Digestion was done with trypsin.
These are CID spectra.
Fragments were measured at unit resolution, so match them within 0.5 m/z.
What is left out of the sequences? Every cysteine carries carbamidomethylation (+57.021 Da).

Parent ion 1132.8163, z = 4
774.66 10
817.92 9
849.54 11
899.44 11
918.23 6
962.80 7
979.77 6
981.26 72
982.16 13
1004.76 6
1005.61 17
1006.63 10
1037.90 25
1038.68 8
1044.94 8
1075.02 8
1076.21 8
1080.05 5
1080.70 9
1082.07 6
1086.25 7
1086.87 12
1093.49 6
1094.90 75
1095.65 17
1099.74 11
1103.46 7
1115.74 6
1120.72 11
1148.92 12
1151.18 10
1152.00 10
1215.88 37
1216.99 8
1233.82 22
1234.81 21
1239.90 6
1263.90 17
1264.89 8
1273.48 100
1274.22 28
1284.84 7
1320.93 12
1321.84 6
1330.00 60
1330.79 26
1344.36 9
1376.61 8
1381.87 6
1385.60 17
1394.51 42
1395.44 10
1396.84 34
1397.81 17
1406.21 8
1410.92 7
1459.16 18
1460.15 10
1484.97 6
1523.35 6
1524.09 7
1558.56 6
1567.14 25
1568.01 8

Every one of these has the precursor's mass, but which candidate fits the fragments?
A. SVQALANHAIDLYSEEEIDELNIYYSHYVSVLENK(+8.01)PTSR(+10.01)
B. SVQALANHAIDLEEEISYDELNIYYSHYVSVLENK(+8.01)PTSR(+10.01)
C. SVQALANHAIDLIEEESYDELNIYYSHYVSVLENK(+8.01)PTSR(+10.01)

A, peptide SVQALANHAIDLYSEEEIDELNIYYSHYVSVLENK(+8.01)PTSR(+10.01).

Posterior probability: 0.99
Peak assignments: y13++ = 774.66, y7 = 849.54, y8 = 962.80, y16++ = 981.26, b10 = 1005.61, b10 13C = 1006.63, y17++ = 1037.90, b28+++ or y18++ = 1094.90, b11 = 1120.72, y19++ = 1151.18, y20++ = 1215.88, b12 = 1233.82, b12 13C = 1234.81, y21++ = 1273.48, b23++ = 1284.84, y22++ = 1330.00, y34+++ = 1344.36, y23++ = 1394.51, b13 = 1396.84, b13 13C = 1397.81, y12 = 1410.92, y24++ = 1459.16, y25++ = 1523.35, y26++ = 1567.14